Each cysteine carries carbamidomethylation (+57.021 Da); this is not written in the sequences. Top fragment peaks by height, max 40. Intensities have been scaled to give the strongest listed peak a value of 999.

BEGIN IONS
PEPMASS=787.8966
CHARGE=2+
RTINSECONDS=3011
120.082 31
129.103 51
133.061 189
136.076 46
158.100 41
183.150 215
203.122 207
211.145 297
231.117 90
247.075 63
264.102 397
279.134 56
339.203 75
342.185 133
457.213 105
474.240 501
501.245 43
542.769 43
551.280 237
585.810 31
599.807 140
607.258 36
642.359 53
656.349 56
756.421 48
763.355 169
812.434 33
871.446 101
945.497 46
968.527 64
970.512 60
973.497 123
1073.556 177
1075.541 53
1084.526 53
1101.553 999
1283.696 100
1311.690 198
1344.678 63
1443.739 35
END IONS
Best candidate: MVDNFRPLQPLMN
How sure: 99%
PTMs: none
Formula: C69H111N19O19S2
Monoisotopic mass: 1573.7745 Da
Precursor mass error: +2.6 ppm
Bonds covered: 9 of 12
Organism: Homo sapiens
Order taken from the database: D3-F5, P7-L8
Assignments: immonium F (120.082), y1 (133.061), PL-CO internal (183.150), a2 (203.122), PL internal (211.145), b2 (231.117), y2-NH3 (247.075), y2 (264.102), PLQ internal (339.203), PLM internal (342.185), y4-NH3 (457.213), y4 (474.240), b9-NH3 2+ (542.769), b9 2+ (551.280), b10 2+ (599.807), b5 (607.258), b11 2+ (656.349), b6 (763.355), y7 (812.434), a8 (945.497), b8 (973.497), a9 (1073.556), b9-NH3 (1084.526), b9 (1101.553), a11 (1283.696), b11 (1311.690), y11 (1344.678), y12 (1443.739)

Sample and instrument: The sample derives from Homo sapiens. MS/MS fragmentation: HCD.